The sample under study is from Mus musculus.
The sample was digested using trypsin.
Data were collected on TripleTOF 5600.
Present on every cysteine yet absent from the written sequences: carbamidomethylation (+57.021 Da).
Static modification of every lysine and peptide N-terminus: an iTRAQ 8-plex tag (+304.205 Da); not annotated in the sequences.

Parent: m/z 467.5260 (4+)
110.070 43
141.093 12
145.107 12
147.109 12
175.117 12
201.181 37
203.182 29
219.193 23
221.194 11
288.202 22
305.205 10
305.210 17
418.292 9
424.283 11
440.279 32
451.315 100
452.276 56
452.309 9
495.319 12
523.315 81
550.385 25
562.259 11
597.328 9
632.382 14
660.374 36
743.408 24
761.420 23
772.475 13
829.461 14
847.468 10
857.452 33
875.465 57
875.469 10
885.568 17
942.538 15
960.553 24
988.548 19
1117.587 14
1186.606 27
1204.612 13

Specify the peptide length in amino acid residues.
Peptide length = 11 residues.

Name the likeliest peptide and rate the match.
FAHTNIESLVK, probability 99%

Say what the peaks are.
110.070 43 imm. H
141.093 12 ?
145.107 12 ?
147.109 12 ?
175.117 12 ?
201.181 37 ?
203.182 29 ?
219.193 23 ?
221.194 11 ?
288.202 22 ?
305.205 10 ?
305.210 17 intact tag
418.292 9 ?
424.283 11 a1
440.279 32 y5^2+
451.315 100 y1
452.276 56 b1
452.309 9 ?
495.319 12 a2
523.315 81 b2
550.385 25 y2
562.259 11 ?
597.328 9 ?
632.382 14 a3
660.374 36 b3
743.408 24 b4-18
761.420 23 b4
772.475 13 ?
829.461 14 ?
847.468 10 a5
857.452 33 b5-18
875.465 57 ?
875.469 10 b5
885.568 17 ?
942.538 15 ?
960.553 24 a6
988.548 19 b6
1117.587 14 b7
1186.606 27 b8-18
1204.612 13 b8

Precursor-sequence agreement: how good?
m/z (calc) = 467.5279; error = -4.0 ppm.

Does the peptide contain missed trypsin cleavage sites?
No missed cleavages.